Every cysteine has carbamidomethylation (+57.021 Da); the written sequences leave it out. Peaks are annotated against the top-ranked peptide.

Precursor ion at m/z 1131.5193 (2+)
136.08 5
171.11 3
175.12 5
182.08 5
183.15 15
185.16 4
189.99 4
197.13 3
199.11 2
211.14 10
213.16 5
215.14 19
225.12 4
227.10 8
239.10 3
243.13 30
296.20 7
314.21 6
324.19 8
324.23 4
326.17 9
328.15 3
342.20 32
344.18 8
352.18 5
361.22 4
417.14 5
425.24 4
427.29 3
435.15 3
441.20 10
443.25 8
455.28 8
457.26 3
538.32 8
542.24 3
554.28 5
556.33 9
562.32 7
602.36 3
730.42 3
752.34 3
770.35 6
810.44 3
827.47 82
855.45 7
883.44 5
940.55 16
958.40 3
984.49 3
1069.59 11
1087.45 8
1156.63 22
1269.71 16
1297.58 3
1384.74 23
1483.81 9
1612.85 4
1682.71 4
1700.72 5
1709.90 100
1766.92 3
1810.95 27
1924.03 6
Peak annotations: b9 (1087.45), y5 (562.32), b4-H2O (417.14), imm(Y) (136.08), y1 (182.08), y3 (352.18), b16 (1700.72), b16-H2O (1682.71), y2 (239.10), b4 (435.15), b11 (1297.58), b8 (958.40)
Candidates: {"DSMTISWHEPLSDGGSPILGY": "90%"}
Molecular formula: C100H148N24O34S | Calculated mass: 2261.0310 Da | Error: -3.1 ppm | Explained intensity: 8% | Backbone bonds with an ion: 8 of 20 | Neutral mass: 2261.024 Da | Cleavage: one end was not made by the enzyme

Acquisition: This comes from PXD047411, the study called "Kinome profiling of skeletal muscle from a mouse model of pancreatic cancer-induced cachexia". Sample species: Mus musculus. Conditions of this sample: strain: C57BL/6J; material: quadriceps muscle; extract: multiplexed kinase inhibitor bead enrichment. The sample was digested using trypsin. Instrument: Q Exactive HF, HCD.